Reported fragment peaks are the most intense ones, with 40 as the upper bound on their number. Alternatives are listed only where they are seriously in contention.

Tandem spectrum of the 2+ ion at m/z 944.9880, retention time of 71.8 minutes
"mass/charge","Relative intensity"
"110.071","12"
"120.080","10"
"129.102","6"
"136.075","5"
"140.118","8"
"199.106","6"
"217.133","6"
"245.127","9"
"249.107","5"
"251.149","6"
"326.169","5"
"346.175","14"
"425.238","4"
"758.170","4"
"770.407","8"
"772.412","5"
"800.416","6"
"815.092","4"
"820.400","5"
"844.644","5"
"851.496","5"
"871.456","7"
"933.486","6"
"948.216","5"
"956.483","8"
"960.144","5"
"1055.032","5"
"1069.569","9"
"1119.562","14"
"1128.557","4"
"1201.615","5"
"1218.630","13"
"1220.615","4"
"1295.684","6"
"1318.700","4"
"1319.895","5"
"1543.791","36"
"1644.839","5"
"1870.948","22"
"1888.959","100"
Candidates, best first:
* FPTPEVVWLKDGSLATE: confident
Modifications: none | Chemical formula: C88H133N19O27 | Monoisotopic mass: 1887.9618 Da | Error: -0.2 ppm | Share of listed intensity explained: 68% | Cleavages seen: 8 of 16 | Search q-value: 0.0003 | From protein: Vascular endothelial growth factor receptor 1 (FLT1, A0AAA9SN20) | Position in protein: 493-509
Fragment ions:
* 249.107 = y2
* 820.400 = y8
* 933.486 = y9
* 1119.562 = y10
* 1218.630 = y11
* 1543.791 = y14
* 1644.839 = y15
* 245.127 = b2
* 346.175 = b3
* 770.407 = b7
* 956.483 = b8
* 1069.569 = b9
* 871.456 = b16^2+
* 217.133 = a2
* 1888.959 = precursor
* 199.106 = internal PT
* 326.169 = internal PEV
* 425.238 = internal PEVV
* 120.080 = F immonium

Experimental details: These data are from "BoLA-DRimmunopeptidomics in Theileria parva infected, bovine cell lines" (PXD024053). The analysed material came from Bos taurus. The peptides were measured without protease digestion.